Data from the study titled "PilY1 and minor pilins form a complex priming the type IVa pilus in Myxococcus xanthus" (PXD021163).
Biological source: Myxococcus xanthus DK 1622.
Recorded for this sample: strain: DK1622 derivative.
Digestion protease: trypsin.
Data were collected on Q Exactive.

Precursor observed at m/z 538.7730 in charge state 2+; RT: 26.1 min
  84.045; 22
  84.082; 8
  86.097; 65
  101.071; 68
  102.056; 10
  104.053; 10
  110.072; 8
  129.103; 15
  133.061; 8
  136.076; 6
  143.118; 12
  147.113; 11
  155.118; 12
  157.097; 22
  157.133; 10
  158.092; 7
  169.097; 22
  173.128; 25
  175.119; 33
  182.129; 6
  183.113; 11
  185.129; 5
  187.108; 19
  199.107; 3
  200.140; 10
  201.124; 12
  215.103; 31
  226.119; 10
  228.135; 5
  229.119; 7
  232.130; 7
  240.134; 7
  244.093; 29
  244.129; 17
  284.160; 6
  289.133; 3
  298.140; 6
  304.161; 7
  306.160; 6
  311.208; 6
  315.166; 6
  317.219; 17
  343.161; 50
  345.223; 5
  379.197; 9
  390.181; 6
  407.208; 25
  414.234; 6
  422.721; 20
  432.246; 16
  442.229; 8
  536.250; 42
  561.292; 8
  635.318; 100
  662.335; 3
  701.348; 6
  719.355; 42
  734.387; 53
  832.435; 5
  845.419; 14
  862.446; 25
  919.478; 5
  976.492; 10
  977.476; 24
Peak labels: 84.05 is imm. E-H2O | 101.07 is imm. Q | 102.06 is imm. E | 104.05 is imm. M | 158.09 is y1-NH3 | 175.12 is y1 | 187.11 is a2 | 200.14 is internal-QV-CO | 201.12 is internal-VE-CO | 215.10 is b2 | 228.14 is internal-QV | 229.12 is internal-VE | 244.09 is internal-DQ | 289.13 is y2-NH3 | 306.16 is y2 | 315.17 is a3 | 343.16 is b3 | 390.18 is y3-NH3 | 407.21 is y3 | 414.23 is a4 | 422.72 is y7-H2O 2+ | 442.23 is b4 | 536.25 is y4 | 635.32 is y5 | 734.39 is y6 | 845.42 is y7-NH3 | 862.45 is y7 | 977.48 is y8
Hits:
1. VDQVVETMR: 0.99
Mass error: -1.6 ppm | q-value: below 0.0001 | Protein: Cystathionine beta-synthase (MXAN_2041, Q1DAQ3) | Position in protein: 351-359 | Species: Myxococcus xanthus | Measured neutral mass: 1075.531 Da | Order taken from the database: none